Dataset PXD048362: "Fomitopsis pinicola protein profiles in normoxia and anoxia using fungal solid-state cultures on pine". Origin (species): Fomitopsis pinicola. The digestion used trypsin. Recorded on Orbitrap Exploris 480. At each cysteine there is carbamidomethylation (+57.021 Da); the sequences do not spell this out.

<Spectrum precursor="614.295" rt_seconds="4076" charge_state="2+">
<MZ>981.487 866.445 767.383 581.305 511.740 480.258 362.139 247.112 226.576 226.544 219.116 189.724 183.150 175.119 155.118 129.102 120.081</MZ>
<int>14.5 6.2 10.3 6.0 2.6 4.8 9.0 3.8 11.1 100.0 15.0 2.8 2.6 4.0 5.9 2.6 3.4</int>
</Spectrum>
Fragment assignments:
mz,ion
175.12,y1 +R
480.26,y4 +SFA
581.31,y5 +T
767.38,y6 +W
981.49,y8 +DV
247.11,b2 +M[+15.9949]V
362.14,b3 +D
219.12,a2
120.08,imm. F
Match: M[+15.9949]VDVWTSFAR
Confidence: 99%
Also possible: none
Elemental formula: C55H82N14O16S
Theoretical neutral mass: 1226.5754 Da
Matched intensity: 35%
Measured neutral mass: 1226.575 Da